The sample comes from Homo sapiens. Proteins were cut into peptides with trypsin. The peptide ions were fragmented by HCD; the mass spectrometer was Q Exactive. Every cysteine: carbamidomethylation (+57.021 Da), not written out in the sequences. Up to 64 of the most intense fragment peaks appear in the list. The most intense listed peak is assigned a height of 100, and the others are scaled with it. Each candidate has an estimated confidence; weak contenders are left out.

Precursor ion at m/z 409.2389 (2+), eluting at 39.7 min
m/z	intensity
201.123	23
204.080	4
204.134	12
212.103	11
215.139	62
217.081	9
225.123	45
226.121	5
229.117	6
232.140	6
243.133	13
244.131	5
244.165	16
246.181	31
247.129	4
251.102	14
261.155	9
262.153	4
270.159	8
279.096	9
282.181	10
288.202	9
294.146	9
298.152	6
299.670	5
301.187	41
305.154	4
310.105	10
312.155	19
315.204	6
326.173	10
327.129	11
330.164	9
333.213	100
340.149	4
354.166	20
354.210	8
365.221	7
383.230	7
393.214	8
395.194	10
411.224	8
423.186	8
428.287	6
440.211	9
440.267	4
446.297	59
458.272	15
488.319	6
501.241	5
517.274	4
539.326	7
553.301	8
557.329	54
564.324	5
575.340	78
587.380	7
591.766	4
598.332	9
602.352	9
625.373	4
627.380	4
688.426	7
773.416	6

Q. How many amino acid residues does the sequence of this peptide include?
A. Residue count: 7.

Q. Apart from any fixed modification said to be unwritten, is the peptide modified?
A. No reportable modification.

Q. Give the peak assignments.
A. 201.123 int. LS | 215.139 a2 | 225.123 b2-H2O | 243.133 b2 | 246.181 y2 | 312.155 int. ELS-H2O | 315.204 y3-H2O | 330.164 int. ELS | 333.213 y3 | 354.166 b3-H2O | 428.287 y4-H2O | 446.297 y4 | 557.329 y5-H2O | 575.340 y5 | 688.426 y6

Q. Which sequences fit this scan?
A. ELELSVK
Confidence: 98%